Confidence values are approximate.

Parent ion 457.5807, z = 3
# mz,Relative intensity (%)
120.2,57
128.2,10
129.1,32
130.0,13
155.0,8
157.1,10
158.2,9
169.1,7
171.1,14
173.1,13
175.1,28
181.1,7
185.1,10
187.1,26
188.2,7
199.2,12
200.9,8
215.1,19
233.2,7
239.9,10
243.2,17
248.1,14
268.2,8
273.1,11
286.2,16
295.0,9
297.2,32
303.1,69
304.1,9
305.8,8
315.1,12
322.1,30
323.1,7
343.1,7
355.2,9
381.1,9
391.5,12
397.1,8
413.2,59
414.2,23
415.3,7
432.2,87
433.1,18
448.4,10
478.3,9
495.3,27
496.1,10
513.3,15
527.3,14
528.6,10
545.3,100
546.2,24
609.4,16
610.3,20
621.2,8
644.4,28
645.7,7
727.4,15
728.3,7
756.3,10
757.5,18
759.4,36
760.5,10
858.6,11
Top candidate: VTNPTVDVLEQR [almost certain]
Modifications: none; Formula: C58H99N17O21; Monoisotopic mass: 1369.7201 Da; Error: +0.1 ppm; Intensity explained: 50%; Bond coverage: 8 of 11; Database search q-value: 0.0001
Peak identities: 157.1 [y1-H2O]; 173.1 [a2]; 175.1 [y1]; 286.2 [y2-NH3]; 297.2 [b3-H2O]; 303.1 [y2]; 315.1 [b3]; 355.2 [b7-H2O^2]; 432.2 [y3]; 433.1 [y3 iso1]; 495.3 [b5-H2O]; 496.1 [b5-H2O iso1]; 513.3 [b5]; 527.3 [y4-H2O]; 545.3 [y4]; 546.2 [y4 iso1]; 644.4 [y5]; 727.4 [b7]; 728.3 [b7 iso1]; 759.4 [y6]; 760.5 [y6 iso1]; 858.6 [y7]

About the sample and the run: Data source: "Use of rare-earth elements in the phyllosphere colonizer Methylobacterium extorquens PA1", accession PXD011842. Species: Methylorubrum extorquens PA1. Sample conditions: strain: PA1; material: bacterial cells; setting: in planta (Arabidopsis thaliana phyllosphere). enzyme=trypsin. Tandem mass spectra were obtained on Orbitrap Fusion by means of HCD fragmentation. Fragments were measured at unit resolution, so match them within 0.5 m/z.